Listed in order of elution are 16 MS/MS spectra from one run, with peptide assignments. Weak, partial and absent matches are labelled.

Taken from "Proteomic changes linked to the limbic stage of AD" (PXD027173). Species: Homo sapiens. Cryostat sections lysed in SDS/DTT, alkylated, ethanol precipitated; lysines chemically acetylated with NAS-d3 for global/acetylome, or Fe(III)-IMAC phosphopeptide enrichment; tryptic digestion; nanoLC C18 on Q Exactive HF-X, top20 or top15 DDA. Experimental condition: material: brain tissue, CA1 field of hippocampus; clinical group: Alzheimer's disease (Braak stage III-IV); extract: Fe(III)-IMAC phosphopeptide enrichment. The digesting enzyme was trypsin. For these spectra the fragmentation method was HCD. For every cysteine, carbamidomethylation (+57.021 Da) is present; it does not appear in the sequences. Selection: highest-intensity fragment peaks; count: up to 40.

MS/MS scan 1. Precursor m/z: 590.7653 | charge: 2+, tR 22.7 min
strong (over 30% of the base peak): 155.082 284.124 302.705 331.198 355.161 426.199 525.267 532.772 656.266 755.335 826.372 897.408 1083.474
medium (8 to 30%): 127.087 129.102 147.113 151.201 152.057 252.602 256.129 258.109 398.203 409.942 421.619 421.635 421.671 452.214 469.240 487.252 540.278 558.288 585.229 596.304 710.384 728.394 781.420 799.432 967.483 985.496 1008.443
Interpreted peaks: y1 (147.113), y3 (331.198), y5 (585.229), y6 (656.266), y7 (755.335), y8 (826.372), y9 (897.408), y11 (1083.474), b2 (155.082), b3 (284.124), b4 (355.161), b5 (426.199), b6 (525.267), b7 (596.304), y1-H2O (129.102), y5-H3PO4 (487.252), y6-H3PO4 (558.288), y8-H3PO4 (728.394), y9-H3PO4 (799.432), y10-H2O (1008.443), y11-H3PO4 (985.496), a2 (127.087), a3 (256.129), a5 (398.203), int. GEA (258.109)
Top candidate: PGEAAVASS(+79.97)PSK
Est. probability: 90%
Alternatives: PGEAAVAS(+79.97)SPSK - 5%
The site of the modification is ambiguous.
Precursor error: -1.0 ppm
Backbone bonds with an ion: 9 of 11

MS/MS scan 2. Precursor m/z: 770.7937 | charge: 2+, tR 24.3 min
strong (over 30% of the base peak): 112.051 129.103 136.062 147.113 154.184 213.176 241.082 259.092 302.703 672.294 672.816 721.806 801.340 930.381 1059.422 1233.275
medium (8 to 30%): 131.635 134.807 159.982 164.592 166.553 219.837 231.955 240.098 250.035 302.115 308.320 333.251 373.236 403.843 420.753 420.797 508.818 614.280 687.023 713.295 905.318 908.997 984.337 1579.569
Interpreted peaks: y1 (147.113), y7 (984.337), b6 (672.294), y1-H2O (129.103), parent-H3PO4++ (721.806)
Top candidate: KNEGQDATM(+15.99)Y(+79.97)CK
Est. probability: 40%
Alternatives: KNEGQDAT(+79.97)M(+15.99)YCK - 15%
The site of the modification is ambiguous.

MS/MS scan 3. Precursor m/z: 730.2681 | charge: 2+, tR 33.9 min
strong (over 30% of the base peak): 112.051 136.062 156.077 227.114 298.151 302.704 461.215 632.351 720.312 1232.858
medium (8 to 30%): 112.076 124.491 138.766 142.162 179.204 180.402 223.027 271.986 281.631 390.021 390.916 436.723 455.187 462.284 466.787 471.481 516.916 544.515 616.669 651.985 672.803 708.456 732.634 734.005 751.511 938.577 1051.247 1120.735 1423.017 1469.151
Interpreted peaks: y1 (156.077), y2 (227.114), y3 (298.151), y4 (461.215), y6 (720.312)
Top candidate: ESNS(+79.97)NQCVYAAH
Est. probability: 80%
Alternatives: ES(+79.97)NSNQCVYAAH - 10%
The site of the modification is ambiguous.

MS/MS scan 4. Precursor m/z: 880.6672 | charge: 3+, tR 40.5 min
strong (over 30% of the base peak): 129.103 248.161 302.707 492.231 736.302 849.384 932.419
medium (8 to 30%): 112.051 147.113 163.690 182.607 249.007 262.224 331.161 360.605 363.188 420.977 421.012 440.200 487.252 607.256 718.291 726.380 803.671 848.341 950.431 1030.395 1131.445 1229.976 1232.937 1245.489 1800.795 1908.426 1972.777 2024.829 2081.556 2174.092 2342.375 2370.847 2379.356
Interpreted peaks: y1 (147.113), y2 (248.161), y3 (363.188), y4 (492.231), y5 (607.256), y6 (736.302), y7 (849.384), y8 (950.431), y9 (1131.445), y10 (1245.489), b3 (331.161), b5 (487.252), y1-H2O (129.103), y6-H2O (718.291), y8-H2O (932.419), b7-H2O (726.380)
Top candidate: KSDGVKES(+79.97)S(+79.97)ESTNT(+79.97)TIEDEDTK
Est. probability: 15%
Alternatives: KSDGVKESS(+79.97)ES(+79.97)TNT(+79.97)TIEDEDTK - 10%; KSDGVKES(+79.97)SES(+79.97)TNT(+79.97)TIEDEDTK - 10%; KSDGVKES(+79.97)S(+79.97)ES(+79.97)TNTTIEDEDTK - 5%
The site of the modification is ambiguous.

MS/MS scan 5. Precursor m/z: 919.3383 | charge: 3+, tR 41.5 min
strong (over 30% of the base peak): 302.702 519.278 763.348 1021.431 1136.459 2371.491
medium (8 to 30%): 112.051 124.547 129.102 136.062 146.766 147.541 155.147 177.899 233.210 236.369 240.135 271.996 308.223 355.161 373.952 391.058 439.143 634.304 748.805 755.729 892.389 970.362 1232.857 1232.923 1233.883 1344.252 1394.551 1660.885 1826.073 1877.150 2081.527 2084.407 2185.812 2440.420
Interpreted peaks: y4 (519.278), y5 (634.304), y6 (763.348), y7 (892.389), y8 (1021.431), y9 (1136.459), y11 (1394.551), y1-H2O (129.102), b4-H3PO4 (355.161)
Top candidate: N(+0.98)GS(+79.97)LDS(+79.97)PGKQDTEEDEEEDEKDK via the M+1 peak
Est. probability: 90%
Alternatives: -
Backbone bonds with an ion: 7 of 22

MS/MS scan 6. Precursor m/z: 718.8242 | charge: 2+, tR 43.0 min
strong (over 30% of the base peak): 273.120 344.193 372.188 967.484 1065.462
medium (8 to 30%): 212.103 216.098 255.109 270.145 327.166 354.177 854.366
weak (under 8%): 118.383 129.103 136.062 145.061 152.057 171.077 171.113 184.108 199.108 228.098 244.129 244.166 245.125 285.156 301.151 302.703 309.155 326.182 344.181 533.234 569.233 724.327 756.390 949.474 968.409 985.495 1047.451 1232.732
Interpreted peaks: y2 (244.166), y5 (569.233), y8 (854.366), y9 (968.409), y10 (1065.462), y10++ (533.234), b2 (145.061), b3 (216.098), b4 (273.120), b5 (372.188), y1-H2O (129.103), y8-H3PO4 (756.390), y10-H3PO4 (967.484), y10-H2O (1047.451), b4-H2O (255.109), b5-H2O (354.177), a4 (245.125), a5 (344.193), int. PN-CO (184.108), int. PN (212.103), int. GAGV (285.156), int. PNP (309.155)
Top candidate: SGAGVPNPSTSAS(+79.97)PK
Est. probability: 80%
Alternatives: SGAGVPNPSTS(+79.97)ASPK - 15%
The site of the modification is ambiguous.

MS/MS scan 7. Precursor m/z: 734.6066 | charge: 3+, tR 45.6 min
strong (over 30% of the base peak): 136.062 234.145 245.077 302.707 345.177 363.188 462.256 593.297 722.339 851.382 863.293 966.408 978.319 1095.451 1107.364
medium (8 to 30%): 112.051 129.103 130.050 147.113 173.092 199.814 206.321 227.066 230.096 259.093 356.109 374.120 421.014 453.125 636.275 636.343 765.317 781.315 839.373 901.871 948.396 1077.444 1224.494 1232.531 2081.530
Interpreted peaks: y1 (147.113), y2 (234.145), y3 (363.188), y4 (462.256), y5 (593.297), y6 (722.339), y7 (851.382), y8 (966.408), y9 (1095.451), y10 (1224.494), b2 (173.092), b7 (863.293), b8 (978.319), b9 (1107.364), y1-H2O (129.103), y3-H2O (345.177), y8-H2O (948.396), y9-H2O (1077.444), b6-H3PO4 (636.275), b7-H3PO4 (765.317), int. ED-H2O (227.066), int. ED (245.077), int. EE (259.093), int. EED-H2O (356.109), int. EED (374.120)
Top candidate: ATHQS(+79.97)EEDEEDEEMVESK
Est. probability: 95%
Alternatives: AT(+79.97)HQSEEDEEDEEMVESK - 5%
The site of the modification is ambiguous.
Precursor error: -0.5 ppm
Backbone bonds with an ion: 12 of 17

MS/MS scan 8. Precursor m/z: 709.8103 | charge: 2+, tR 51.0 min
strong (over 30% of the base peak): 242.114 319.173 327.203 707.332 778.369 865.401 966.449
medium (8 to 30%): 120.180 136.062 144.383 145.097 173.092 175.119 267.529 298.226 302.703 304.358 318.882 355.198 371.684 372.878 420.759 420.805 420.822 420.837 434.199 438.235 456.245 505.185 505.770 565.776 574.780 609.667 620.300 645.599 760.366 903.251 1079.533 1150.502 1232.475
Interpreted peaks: y1 (175.119), y3 (319.173), y4 (434.199), y6 (620.300), y7 (707.332), y8 (778.369), y9 (865.401), y10 (966.449), y11 (1079.533), b2 (173.092), y12-H3PO4++ (574.780), b3-H3PO4 (242.114), b4-H3PO4 (355.198), b5-H3PO4 (456.245), a2 (145.097)
Top candidate: TAS(+79.97)LTSASSVDGSR
Est. probability: 99%
Alternatives: -
Precursor error: -1.8 ppm
Backbone bonds with an ion: 10 of 13

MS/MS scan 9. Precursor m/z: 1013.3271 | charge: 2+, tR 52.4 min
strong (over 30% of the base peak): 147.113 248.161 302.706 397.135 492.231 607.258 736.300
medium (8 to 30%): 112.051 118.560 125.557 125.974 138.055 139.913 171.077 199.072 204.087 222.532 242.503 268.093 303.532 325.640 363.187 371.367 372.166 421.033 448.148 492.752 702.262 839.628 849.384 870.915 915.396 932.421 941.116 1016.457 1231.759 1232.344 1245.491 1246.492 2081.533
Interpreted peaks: y1 (147.113), y2 (248.161), y3 (363.187), y4 (492.231), y5 (607.258), y6 (736.300), y7 (849.384), y10 (1245.491), y8-H3PO4 (932.421), b2-H3PO4 (199.072), y10 M+1 (1246.492)
Top candidate: ES(+79.97)S(+79.97)ESTNTT(+79.97)IEDEDTK
Est. probability: 30%
Alternatives: ES(+79.97)SES(+79.97)TNTT(+79.97)IEDEDTK - 15%; ESS(+79.97)ES(+79.97)TNTT(+79.97)IEDEDTK - 10%; ES(+79.97)S(+79.97)ESTNT(+79.97)TIEDEDTK - 10%
The site of the modification is ambiguous.

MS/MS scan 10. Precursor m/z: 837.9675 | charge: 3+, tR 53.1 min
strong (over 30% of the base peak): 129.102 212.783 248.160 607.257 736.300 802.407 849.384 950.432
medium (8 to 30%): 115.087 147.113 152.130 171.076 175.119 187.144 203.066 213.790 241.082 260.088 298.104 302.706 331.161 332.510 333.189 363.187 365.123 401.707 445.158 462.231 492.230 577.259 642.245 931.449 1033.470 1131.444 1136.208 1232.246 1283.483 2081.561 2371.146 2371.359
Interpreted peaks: y1 (147.113), y2 (248.160), y3 (363.187), y4 (492.230), y5 (607.257), y6 (736.300), y7 (849.384), y8 (950.432), y9 (1131.444), b2 (203.066), b3 (260.088), y1-H2O (129.102), y9-H3PO4 (1033.470), b12-H3PO4 (1283.483), b12-H3PO4++ (642.245)
Top candidate: SDGVKES(+79.97)SES(+79.97)TNT(+79.97)TIEDEDTK
Est. probability: 25%
Alternatives: SDGVKES(+79.97)S(+79.97)ESTNT(+79.97)TIEDEDTK - 25%; SDGVKESS(+79.97)ES(+79.97)TNT(+79.97)TIEDEDTK - 20%
The site of the modification is ambiguous.

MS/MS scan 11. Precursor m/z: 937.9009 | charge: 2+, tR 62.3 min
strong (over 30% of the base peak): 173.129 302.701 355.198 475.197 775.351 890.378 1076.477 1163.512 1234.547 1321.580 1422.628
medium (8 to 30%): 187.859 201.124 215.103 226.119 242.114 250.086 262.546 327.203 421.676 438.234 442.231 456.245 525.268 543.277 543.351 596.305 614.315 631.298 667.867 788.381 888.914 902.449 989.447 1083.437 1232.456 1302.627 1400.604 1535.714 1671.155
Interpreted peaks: y2 (250.086), y4 (475.197), y5 (631.298), y7 (775.351), y8 (890.378), y9 (989.447), y10 (1076.477), y11 (1163.512), y12 (1234.547), y13 (1321.580), y14 (1422.628), y15 (1535.714), b14 (1400.604), b3-H3PO4 (242.114), b4-H3PO4 (355.198), b5-H3PO4 (456.245), b6-H3PO4 (543.277), b7-H3PO4 (614.315), b9-H3PO4 (788.381), b14-H3PO4 (1302.627), parent-H3PO4++ (888.914), int. SL-CO (173.129), int. SL (201.124), int. VD (215.103), int. PQ (226.119)
Top candidate: T(+79.97)ASLTSASSVDGSRPQAC
Est. probability: 55%
Alternatives: TAS(+79.97)LTSASSVDGSRPQAC - 40%
The site of the modification is ambiguous.

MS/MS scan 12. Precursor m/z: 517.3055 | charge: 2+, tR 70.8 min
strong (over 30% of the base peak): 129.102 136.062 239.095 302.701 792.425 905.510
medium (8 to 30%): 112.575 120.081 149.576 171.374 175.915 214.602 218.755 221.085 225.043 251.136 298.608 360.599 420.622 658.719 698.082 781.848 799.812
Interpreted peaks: y7 (792.425), y8 (905.510)
Top candidate: KLT(+79.97)LLPAVV
Est. probability: 40%
Alternatives: -

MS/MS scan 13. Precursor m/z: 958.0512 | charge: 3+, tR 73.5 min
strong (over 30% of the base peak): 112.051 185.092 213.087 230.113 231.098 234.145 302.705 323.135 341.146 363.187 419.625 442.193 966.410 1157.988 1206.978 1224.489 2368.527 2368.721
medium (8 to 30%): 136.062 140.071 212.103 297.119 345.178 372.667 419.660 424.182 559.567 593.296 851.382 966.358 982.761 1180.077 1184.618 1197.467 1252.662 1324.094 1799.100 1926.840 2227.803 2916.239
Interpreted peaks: y2 (234.145), y3 (363.187), y5 (593.296), y7 (851.382), y8 (966.410), y10 (1224.489), b2 (231.098), y3-H2O (345.178), y20-NH3++ (1157.988), b2-H2O (213.087), b3-H2O (341.146), b4-H3PO4 (442.193), int. TQ-H2O (212.103), int. TQ (230.113)
Top candidate: ETQT(+79.97)PLATHQSEEDEEDEEMVESK via the M+1 peak
Est. probability: 45%
Alternatives: ETQTPLATHQS(+79.97)EEDEEDEEMVESK via the M+1 peak - 25%; ETQTPLAT(+79.97)HQSEEDEEDEEMVESK via the M+1 peak - 15%
The site of the modification is ambiguous.

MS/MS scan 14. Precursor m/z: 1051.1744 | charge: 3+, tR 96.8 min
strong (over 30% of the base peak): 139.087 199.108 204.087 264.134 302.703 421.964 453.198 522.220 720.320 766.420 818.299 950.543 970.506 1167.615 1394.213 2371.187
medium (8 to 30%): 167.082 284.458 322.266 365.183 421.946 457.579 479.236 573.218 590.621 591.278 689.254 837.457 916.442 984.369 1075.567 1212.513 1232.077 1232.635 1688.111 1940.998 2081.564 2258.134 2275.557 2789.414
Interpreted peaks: y8 (766.420), y9 (837.457), y10 (950.543), y20++ (970.506), y22++ (1075.567), y24++ (1167.615), b2 (199.108), b6 (689.254), b7 (818.299), b11 (1212.513), b4-H3PO4 (365.183), b6-H3PO4 (591.278), b7-H3PO4 (720.320), b9-H2O (984.369), int. PPEE (453.198)
Top candidate: TPS(+79.97)PPEEPSPLPSPTASPNHTLAPASPAPAR
Est. probability: 75%
Alternatives: T(+79.97)PSPPEEPSPLPSPTASPNHTLAPASPAPAR - 10%
The site of the modification is ambiguous.

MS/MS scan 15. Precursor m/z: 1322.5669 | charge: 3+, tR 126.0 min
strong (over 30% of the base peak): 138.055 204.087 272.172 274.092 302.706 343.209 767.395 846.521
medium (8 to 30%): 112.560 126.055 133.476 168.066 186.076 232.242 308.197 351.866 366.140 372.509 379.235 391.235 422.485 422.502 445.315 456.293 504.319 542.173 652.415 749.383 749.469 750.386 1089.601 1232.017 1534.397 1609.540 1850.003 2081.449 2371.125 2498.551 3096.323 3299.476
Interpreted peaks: y2 (272.172), y3 (343.209), y4 (456.293), y6 (652.415), y7 (749.469), y8 (846.521), y10 (1089.601), b8 (767.395), y21-H2O++ (1232.017), b8-H2O (749.383), int. PPL (308.197), int. PPLA (379.235), int. PPPV (391.235), int. PPPVI (504.319)
Top candidate: TASEPPLAPPVS(+79.97)EEEDEEEEEEEDENEPPPVIAPR
Est. probability: 60%
Alternatives: -

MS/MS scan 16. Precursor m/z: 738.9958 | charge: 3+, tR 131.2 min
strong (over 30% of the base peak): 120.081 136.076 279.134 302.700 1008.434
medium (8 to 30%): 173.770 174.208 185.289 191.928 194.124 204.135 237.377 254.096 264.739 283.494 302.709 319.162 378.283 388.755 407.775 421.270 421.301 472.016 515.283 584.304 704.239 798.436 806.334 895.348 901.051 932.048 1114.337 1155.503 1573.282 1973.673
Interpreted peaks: y2 (204.135), y3 (319.162), y5 (515.283), b7 (895.348), b8 (1008.434), b9 (1155.503), y6-H3PO4 (584.304), y8-H3PO4 (798.436), immonium F (120.081), immonium Y (136.076)
Top candidate: DKPM(+15.99)YDEIFYTLS(+79.97)PVDGK via the M+1 peak
Est. probability: 90%
Alternatives: -
Backbone bonds with an ion: 6 of 17